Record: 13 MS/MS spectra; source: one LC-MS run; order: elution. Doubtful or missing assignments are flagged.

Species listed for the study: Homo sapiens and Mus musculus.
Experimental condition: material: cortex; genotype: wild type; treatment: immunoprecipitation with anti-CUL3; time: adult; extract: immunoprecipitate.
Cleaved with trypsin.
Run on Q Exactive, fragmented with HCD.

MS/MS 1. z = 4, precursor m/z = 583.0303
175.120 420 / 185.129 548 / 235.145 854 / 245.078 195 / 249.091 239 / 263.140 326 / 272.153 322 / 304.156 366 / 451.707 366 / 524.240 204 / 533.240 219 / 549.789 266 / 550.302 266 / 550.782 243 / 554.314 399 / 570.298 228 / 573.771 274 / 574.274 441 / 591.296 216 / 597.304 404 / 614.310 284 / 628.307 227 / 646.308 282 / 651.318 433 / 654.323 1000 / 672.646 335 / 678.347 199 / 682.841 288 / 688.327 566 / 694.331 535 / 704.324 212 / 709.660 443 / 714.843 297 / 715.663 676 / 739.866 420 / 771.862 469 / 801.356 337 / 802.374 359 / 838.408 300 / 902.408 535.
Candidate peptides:
1. ALEDETKNHEAQIQDM(ox)RQ(deam)R [65%]
2. ALEDETKNHEAQIQ(deam)DM(ox)RQR [10%]
3. ALEDETKNHEAQ(deam)IQDM(ox)RQR [5%]
Assigned peaks, assuming the first:
175.12	y_1
185.13	b_2
304.16	y_2
591.30	y_14^3+
614.31	y_10-CH4SO^2+
646.31	y_10^2+
672.65	y_16^3+
682.84	y_11-CH4SO^2+
704.32	y_5-H2O
714.84	y_11^2+
715.66	y_17^3+
739.87	y_12-CH4SO^2+
771.86	y_12^2+

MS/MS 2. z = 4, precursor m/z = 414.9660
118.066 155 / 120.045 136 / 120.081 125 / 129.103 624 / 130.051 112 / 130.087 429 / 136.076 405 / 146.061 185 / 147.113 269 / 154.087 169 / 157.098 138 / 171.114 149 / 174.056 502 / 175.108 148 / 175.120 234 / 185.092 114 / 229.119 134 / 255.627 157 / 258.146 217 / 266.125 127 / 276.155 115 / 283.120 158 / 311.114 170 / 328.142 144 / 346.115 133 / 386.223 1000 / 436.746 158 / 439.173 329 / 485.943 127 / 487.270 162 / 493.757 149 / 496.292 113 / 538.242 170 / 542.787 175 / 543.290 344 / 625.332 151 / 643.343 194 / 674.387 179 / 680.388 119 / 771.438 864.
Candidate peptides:
1. W(kyn)HQVETTPLREEK [90%]
Assigned peaks:
129.10	y_1-H2O
130.09	y_1-NH3
147.11	y_1
229.12	int. VE
258.15	y_2-H2O
266.13	int. HQ
276.16	y_2
328.14	b_2
386.22	y_6^2+
436.75	y_7^2+
439.17	b_3-NH3
487.27	y_8^2+
496.29	int. PLRE
538.24	b_4-NH3
542.79	y_9-H2O^2+
543.29	y_4-H2O
625.33	int. PLREE
674.39	y_5
771.44	y_6

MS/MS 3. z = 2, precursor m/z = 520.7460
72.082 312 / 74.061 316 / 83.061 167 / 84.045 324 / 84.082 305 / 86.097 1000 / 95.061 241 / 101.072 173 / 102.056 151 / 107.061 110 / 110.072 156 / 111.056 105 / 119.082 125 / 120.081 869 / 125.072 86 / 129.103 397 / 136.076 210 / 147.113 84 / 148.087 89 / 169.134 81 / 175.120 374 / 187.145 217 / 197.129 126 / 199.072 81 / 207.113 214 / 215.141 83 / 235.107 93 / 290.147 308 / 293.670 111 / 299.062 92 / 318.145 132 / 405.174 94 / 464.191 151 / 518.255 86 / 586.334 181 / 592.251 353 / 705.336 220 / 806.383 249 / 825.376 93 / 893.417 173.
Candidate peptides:
1. FSTIQC(cam)Q(deam)R [95%]
Assigned peaks:
74.06	imm(T)
84.05	imm(Q-NH3)
86.10	imm(L/I)
101.07	imm(Q)
120.08	imm(F)
175.12	y_1
187.15	int. TI-CO
197.13	int. TI-H2O
207.11	a_2
215.14	int. TI
235.11	b_2
318.15	b_3-H2O
464.19	y_3
592.25	y_4
705.34	y_5
806.38	y_6
893.42	y_7

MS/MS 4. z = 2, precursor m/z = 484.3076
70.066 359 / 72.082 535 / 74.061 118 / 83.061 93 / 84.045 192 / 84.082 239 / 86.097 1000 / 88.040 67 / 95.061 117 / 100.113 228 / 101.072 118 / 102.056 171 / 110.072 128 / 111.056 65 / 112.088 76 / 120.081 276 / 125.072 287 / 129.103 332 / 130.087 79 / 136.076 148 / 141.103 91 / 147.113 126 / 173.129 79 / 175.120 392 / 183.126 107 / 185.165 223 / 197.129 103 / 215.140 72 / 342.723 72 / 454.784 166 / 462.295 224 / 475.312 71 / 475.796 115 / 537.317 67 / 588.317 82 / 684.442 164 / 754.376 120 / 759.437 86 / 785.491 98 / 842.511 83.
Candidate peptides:
1. (+26)-RTPITVVR [25%]
Assigned peaks:
70.07	imm(P)
72.08	imm(V)
74.06	imm(T)
86.10	imm(L/I)
112.09	imm(R-NH3)
175.12	y_1
183.13	b_1
342.72	y_6^2+
475.80	precursor-NH3^2+
684.44	y_6
785.49	y_7

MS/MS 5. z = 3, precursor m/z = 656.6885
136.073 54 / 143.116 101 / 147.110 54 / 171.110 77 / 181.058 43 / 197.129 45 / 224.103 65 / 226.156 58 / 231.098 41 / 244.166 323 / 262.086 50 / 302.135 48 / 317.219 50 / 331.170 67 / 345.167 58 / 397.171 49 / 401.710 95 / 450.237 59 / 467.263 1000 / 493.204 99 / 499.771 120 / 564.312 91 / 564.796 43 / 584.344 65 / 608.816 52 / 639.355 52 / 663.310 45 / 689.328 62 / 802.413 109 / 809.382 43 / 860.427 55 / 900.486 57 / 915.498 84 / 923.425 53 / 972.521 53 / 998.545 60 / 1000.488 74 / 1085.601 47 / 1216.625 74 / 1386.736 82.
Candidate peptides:
1. VCARRAQNVAPWAGLEAR [30%]
Assigned peaks:
401.71	y_7^2+
450.24	b_8^2+
499.77	b_9^2+
639.36	b_6-H2O
802.41	y_7
998.55	b_9

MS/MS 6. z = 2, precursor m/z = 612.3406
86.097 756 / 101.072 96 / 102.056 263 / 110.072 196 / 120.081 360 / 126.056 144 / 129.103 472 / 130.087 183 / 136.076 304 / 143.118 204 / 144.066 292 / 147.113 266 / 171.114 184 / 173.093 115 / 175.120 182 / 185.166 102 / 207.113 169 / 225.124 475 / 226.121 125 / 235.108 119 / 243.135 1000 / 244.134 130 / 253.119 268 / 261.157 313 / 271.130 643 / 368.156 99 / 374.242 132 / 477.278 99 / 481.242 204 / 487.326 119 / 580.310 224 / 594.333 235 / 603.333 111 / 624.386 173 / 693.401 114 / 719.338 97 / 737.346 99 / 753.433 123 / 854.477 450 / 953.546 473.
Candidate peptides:
1. (ac)-EVVTEHLINK [65%]
Assigned peaks:
86.10	imm(L/I)
102.06	imm(E)
110.07	imm(H)
129.10	y_1-H2O
130.09	y_1-NH3
144.07	a_1
147.11	y_1
243.14	a_2
253.12	b_2-H2O
261.16	y_2
271.13	b_2
368.16	int. TEH
374.24	y_3
477.28	y_8^2+
481.24	int. TEHL
487.33	y_4
603.33	precursor-H2O^2+
624.39	y_5
719.34	b_6-H2O
737.35	b_6
753.43	y_6
854.48	y_7
953.55	y_8

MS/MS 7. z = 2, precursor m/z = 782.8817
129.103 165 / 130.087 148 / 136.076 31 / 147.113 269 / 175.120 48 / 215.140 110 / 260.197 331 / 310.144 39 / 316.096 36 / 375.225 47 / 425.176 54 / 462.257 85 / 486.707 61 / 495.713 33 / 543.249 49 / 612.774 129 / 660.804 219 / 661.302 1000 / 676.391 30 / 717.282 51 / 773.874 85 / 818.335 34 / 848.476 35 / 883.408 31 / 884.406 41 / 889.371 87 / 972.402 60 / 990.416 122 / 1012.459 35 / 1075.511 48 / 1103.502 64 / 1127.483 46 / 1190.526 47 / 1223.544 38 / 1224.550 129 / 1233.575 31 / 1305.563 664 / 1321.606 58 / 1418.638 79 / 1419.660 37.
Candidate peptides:
1. H(ox)RDYETATLSDIK [35%]
Assigned peaks:
129.10	y_1-H2O
130.09	y_1-NH3
136.08	imm(Y)
147.11	y_1
260.20	y_2
375.23	y_3
462.26	y_4
486.71	b_8-H2O^2+
495.71	b_8^2+
543.25	b_9-H2O^2+
676.39	y_6
717.28	b_5
773.87	precursor-H2O^2+
818.34	b_6
848.48	y_8
889.37	b_7
972.40	b_8-H2O
990.42	b_8
1075.51	a_9
1103.50	b_9
1190.53	b_10
1305.56	b_11
1418.64	b_12

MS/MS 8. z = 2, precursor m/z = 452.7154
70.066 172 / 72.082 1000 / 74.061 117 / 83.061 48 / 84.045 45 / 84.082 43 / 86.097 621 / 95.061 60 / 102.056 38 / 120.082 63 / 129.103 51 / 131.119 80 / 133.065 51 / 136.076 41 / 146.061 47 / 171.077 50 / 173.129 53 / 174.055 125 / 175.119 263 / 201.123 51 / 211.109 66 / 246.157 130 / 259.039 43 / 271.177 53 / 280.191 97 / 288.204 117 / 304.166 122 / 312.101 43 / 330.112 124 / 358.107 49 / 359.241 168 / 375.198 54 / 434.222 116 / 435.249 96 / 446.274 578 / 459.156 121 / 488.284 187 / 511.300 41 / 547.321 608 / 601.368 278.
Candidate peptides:
1. C(pyrocam)DVTSALR [75%]
Assigned peaks:
72.08	imm(V)
74.06	imm(T)
86.10	imm(L/I)
173.13	int. VT-CO
175.12	y_1
201.12	int. VT
259.04	b_2
271.18	y_2-NH3
288.20	y_2
330.11	a_3
358.11	b_3
359.24	y_3
446.27	y_4
459.16	b_4
547.32	y_5

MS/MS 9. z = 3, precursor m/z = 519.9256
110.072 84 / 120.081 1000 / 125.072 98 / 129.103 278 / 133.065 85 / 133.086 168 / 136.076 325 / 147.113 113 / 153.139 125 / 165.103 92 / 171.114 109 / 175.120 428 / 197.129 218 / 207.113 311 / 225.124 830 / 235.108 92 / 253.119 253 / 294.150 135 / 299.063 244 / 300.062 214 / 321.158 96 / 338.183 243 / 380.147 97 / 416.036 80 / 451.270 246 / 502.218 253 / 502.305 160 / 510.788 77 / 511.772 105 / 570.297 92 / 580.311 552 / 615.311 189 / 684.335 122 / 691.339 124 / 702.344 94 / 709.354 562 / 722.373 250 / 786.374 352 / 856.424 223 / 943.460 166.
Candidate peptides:
1. KN(deam)NSGLSFEELYR [55%]
2. KNN(deam)SGLSFEELYR [40%]
Assigned peaks, assuming the first:
120.08	imm(F)
136.08	imm(Y)
171.11	int. GL
175.12	y_1
207.11	int. SF-CO
235.11	int. SF
321.16	y_2-NH3
338.18	y_2
451.27	y_3
580.31	y_4
615.31	b_6
684.34	b_7-H2O
691.34	y_5-H2O
702.34	b_7
709.35	y_5
856.42	y_6
943.46	y_7

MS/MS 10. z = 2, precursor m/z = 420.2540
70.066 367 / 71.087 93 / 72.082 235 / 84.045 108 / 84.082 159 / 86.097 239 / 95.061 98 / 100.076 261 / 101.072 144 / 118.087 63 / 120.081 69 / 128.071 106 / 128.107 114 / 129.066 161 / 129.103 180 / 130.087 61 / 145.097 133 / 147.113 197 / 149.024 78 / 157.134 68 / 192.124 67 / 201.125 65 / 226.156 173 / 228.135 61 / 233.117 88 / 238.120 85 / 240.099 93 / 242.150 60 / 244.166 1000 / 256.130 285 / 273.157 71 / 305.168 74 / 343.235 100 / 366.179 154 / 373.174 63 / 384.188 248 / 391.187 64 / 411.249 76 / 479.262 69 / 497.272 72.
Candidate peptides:
1. (fo)-VQQLVPK [90%]
Assigned peaks:
70.07	imm(P)
72.08	imm(V)
84.05	imm(Q-NH3)
84.08	imm(K-NH3)
86.10	imm(L/I)
100.08	a_1
101.07	imm(Q)
128.07	b_1
129.10	y_1-H2O
130.09	y_1-NH3
147.11	y_1
226.16	y_2-H2O
228.14	a_2
238.12	b_2-H2O
242.15	int. QL
244.17	y_2
256.13	b_2
343.24	y_3
366.18	b_3-H2O
384.19	b_3
411.25	precursor-H2O^2+
479.26	b_4-H2O
497.27	b_4

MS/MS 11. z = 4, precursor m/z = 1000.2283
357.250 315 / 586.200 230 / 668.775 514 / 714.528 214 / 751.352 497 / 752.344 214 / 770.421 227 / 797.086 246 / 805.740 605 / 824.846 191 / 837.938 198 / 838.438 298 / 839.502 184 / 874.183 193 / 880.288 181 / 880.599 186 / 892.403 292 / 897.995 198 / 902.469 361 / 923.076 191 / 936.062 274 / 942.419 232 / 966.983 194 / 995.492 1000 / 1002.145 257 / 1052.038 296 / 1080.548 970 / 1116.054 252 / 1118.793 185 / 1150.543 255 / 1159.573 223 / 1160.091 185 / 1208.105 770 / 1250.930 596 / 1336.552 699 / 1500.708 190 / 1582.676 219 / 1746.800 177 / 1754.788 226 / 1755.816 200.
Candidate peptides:
1. VFPGFPHSQPEDEDPSAGLGEEGSSGSLSREENTILPK picked at isotope +1 [90%]
Assigned peaks:
357.25	y_3
586.20	int. PEDED
805.74	y_24^3+
837.94	y_16^2+
838.44	y_16^2+ iso1
902.47	y_17^2+
966.98	y_18^2+
995.49	y_19^2+
1052.04	y_20^2+
1080.55	y_21^2+
1116.05	y_22^2+
1150.54	y_33^3+
1159.57	y_23^2+
1208.11	y_24^2+
1250.93	y_36^3+
1500.71	y_29^2+
1582.68	b_14

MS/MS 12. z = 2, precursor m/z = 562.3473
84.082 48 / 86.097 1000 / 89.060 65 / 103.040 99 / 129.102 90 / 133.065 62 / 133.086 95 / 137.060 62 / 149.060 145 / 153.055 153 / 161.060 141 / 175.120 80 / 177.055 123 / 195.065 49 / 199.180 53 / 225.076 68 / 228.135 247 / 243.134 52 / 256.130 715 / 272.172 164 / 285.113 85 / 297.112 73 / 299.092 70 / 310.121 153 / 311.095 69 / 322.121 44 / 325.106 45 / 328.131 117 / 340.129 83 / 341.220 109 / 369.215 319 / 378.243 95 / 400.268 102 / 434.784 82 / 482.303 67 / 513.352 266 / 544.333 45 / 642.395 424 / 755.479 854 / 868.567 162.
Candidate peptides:
1. (fo)-NLILELKPR [85%]
Assigned peaks:
84.08	imm(K-NH3)
86.10	imm(L/I)
175.12	y_1
228.14	a_2
243.13	int. LE
256.13	b_2
272.17	y_2
341.22	a_3
369.22	b_3
378.24	y_6^2+
400.27	y_3
434.78	y_7^2+
482.30	b_4
513.35	y_4
642.40	y_5
755.48	y_6
868.57	y_7

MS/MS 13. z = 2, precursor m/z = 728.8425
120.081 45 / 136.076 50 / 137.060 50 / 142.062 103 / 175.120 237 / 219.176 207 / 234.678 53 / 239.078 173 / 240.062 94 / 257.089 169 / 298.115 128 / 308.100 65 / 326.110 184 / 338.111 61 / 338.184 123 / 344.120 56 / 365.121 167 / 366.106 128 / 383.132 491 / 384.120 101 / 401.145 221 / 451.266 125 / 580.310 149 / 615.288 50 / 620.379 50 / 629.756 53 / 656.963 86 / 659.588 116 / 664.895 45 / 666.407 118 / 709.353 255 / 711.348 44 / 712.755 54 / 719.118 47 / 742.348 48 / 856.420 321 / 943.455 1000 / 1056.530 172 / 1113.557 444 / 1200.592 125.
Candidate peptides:
1. (fo)-NNSGLSFEELYR [90%]
Assigned peaks:
120.08	imm(F)
136.08	imm(Y)
175.12	y_1
239.08	b_2-H2O
240.06	b_2-NH3
257.09	b_2
326.11	b_3-H2O
338.18	y_2
344.12	b_3
383.13	b_4-H2O
384.12	b_4-NH3
401.15	b_4
451.27	y_3
580.31	y_4
709.35	y_5
856.42	y_6
943.46	y_7
1056.53	y_8
1113.56	y_9
1200.59	y_10